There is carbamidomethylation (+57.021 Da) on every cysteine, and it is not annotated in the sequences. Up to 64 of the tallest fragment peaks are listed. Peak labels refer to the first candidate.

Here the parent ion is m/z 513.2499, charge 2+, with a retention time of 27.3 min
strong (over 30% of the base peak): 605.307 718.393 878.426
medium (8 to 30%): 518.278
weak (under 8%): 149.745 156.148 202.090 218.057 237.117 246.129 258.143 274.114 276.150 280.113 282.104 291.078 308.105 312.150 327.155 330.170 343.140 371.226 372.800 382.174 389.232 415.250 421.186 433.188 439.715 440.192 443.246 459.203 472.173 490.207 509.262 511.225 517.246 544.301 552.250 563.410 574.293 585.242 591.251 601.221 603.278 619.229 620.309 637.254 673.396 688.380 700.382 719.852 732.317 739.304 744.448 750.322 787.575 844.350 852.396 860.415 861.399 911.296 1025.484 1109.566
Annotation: y2 = 276.15, y3 = 389.23, y4 = 518.28, y5 = 605.31, y6 = 718.39, y7 = 878.43, y7(2+) = 439.72, b2 = 308.11, b3 = 421.19, b5 = 637.25, y2-H2O = 258.14, y3-H2O = 371.23, y6-H2O = 700.38, y7-H2O = 860.42, y7-NH3 = 861.40, b4-H2O = 490.21, a2 = 280.11, prec = 1025.48, LSEL internal = 443.25, SELE internal = 459.20
First choice: FCLSELEK
How sure: 99%
Close rivals: none
Modified residues: only the fixed ones | Calculated monoisotopic mass: 1024.4899 Da | Mass error: -4.6 ppm | Source protein: Phospholipid/glycerol acyltransferase domain-containing protein (PDIGIT_LOCUS6312, A0A9W4XIK2) | Position in protein: 283-290 | Species: Periconia digitata | Measured neutral mass: 1024.485 Da | Residues whose order the peaks leave open: E7-K8

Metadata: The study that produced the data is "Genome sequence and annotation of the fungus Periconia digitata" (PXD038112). The sample is from Periconia digitata. For digestion, trypsin was used. Tandem mass spectra were obtained on timsTOF Pro.